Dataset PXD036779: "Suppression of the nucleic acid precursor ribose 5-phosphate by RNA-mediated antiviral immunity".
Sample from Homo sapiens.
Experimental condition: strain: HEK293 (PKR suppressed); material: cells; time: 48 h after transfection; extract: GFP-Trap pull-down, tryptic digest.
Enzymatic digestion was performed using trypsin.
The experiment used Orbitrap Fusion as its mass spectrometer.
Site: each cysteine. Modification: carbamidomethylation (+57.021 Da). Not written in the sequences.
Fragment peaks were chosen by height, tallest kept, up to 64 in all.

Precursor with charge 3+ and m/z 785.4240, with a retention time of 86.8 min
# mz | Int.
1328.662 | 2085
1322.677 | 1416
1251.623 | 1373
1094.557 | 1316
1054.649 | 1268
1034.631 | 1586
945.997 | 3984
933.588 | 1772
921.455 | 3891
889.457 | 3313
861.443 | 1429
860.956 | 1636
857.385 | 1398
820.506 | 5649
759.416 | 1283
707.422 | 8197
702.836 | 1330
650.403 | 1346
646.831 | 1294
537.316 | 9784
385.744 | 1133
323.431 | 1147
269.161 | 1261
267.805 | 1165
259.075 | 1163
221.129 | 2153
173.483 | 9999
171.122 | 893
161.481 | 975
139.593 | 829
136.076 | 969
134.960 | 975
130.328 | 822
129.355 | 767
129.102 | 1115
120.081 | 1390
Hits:
1) EM[Oxidation]AGDNKLLGQFTLIGIPPAPR | 90%
PTMs: oxidation on M2 | Elemental formula: C105H172N28O31S | Calculated mass: 2353.2464 Da | Precursor error: +1.6 ppm | Bonds covered: 6 of 21 | Precursor neutral mass: 2353.250 Da | Order not shown by the fragments: E1-F12, P18-R22
Labelled peaks: imm F at 120.08, b2-H2O at 259.08, y5²⁺ at 269.16, y5 at 537.32, y6 at 650.40, b13-NH3²⁺ at 702.84, y7 at 707.42, y8 at 820.51, b8-H2O at 857.39, y9 at 933.59, y10 at 1034.63